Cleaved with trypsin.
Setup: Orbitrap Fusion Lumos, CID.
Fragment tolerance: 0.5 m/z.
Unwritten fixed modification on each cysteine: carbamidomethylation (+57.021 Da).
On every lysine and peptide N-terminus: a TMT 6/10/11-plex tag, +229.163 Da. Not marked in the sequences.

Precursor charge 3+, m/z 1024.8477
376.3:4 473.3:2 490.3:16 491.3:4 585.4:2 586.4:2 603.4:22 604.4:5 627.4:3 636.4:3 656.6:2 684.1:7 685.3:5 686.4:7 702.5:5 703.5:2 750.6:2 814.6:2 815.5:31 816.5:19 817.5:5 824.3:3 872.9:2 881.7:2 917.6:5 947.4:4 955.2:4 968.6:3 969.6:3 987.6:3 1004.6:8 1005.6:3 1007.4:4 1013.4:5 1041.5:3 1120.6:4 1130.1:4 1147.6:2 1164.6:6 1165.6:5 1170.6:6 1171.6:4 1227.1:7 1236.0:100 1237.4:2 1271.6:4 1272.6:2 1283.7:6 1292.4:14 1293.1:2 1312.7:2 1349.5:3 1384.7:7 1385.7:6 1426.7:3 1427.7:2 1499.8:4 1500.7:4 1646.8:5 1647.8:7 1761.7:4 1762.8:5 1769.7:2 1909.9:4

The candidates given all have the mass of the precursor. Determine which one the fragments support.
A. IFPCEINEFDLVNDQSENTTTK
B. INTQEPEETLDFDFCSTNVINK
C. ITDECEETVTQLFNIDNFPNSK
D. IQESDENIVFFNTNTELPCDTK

B (INTQEPEETLDFDFCSTNVINK).

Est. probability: 99%
Marked peaks: 376.3: y1, 473.3: y2-NH3, 490.3: y2, 491.3: y2 M+1, 585.4: y3-H2O, 586.4: y3-NH3, 603.4: y3, 604.4: y3 M+1, 686.4: b4, 702.5: y4, 703.5: y4 M+1, 750.6: b11(2+), 815.5: b5, 816.5: y5, 817.5: y5 M+1, 917.6: y6, 955.2: b14(2+), 987.6: y7-NH3, 1004.6: y7, 1005.6: y7 M+1, 1041.5: b7, 1164.6: y8, 1165.6: y8 M+1, 1170.6: b8, 1171.6: b8 M+1, 1236.0: b19(2+), 1271.6: b9, 1272.6: b9 M+1, 1292.4: b20(2+), 1384.7: b10, 1385.7: b10 M+1, 1426.7: y10, 1427.7: y10 M+1, 1499.8: b11, 1500.7: b11 M+1, 1646.8: b12, 1761.7: b13